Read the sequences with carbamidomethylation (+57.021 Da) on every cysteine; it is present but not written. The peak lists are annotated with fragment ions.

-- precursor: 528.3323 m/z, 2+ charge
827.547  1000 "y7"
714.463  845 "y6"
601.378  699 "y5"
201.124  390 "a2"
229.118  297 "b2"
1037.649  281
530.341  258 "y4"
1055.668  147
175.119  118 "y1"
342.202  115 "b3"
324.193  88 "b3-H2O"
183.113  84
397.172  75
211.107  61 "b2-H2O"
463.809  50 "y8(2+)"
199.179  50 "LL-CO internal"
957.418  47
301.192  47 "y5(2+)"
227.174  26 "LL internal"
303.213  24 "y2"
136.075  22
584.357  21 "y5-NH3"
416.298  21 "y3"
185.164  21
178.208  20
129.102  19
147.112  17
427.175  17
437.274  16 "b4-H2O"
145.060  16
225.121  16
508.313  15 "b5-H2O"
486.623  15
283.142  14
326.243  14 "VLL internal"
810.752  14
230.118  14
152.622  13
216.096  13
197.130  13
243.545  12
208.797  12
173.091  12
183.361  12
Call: EVLLANIKR
Match probability: 99%
Also possible: -
Modified residues: none; Molecular formula: C47H86N14O13; Monoisotopic mass: 1054.6499 Da; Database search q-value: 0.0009; Neutral mass: 1054.650 Da

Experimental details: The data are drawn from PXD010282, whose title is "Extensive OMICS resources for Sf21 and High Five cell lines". Species listed for the study: Spodoptera frugiperda and Trichoplusia ni. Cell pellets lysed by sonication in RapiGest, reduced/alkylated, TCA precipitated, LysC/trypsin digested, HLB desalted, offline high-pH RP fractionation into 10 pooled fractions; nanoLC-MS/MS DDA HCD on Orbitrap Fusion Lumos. Experimental condition: strain: High Five; material: cells; extract: tryptic peptides, high pH reversed-phase prefractionated; method: MaxQuant Andromeda peak list, HCD FTMS. Cleaved with trypsin. Fragment peaks have been charge-reduced to 1+ wherever their charge could be determined.